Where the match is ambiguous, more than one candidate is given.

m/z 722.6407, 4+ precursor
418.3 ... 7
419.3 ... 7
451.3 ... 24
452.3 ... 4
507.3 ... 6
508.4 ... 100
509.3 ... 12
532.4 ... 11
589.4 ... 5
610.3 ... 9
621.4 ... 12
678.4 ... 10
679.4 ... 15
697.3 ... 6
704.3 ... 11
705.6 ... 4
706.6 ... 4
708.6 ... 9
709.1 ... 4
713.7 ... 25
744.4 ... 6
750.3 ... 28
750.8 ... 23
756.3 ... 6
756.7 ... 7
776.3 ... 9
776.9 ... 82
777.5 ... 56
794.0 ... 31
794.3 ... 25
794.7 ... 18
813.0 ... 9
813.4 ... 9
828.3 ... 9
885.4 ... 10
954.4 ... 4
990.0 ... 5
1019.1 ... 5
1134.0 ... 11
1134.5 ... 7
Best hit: (+304.21)-DSEK(+304.21)ENQIPEEAGSSGLGK(+304.21) [fairly high]
Calculated mass: 2886.5392 Da
Precursor error: -1.9 ppm
Explained intensity: 45%
Cleavages seen: 8 of 18
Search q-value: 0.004
Source protein: PCNA-associated factor (PCLAF, Q15004)
Precursor neutral mass: 2886.534 Da
Residues the ladder does not order: D1-S2, E3-I8, P9-E11, G13-S15
Fragment ions: 451.3 y(1), 508.4 y(2), 621.4 y(3), 678.4 y(4), 794.7 y(17)(3+), 507.3 b(2), 776.9 b(8)(2+), 954.4 b(11)(2+), 990.0 b(12)(2+), 1134.0 b(16)(2+), 452.3 y(1)+i, 509.3 y(2)+i

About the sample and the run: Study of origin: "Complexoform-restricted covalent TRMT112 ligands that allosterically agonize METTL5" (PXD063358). The analysed material came from Homo sapiens. Sample details: strain: Ramos; material: cells; extract: streptavidin enrichment of probe-labelled proteins (protein-directed ABPP); method: TMT multiplex, MS3, Orbitrap; multiplexed conditions: DMSO or competitors FWG-1A, FWG-1B, FWG-2A, FWG-2B (50 µM, 3 h) followed by alkyne probes FWG-3A, FWG-3B, FWG-4A, FWG-4B (10 µM, 1 h); fraction: 05. Digestion of the proteins employed trypsin. The peptide ions were fragmented by CID. Low-resolution MS/MS; allow 0.5 m/z on fragment masses.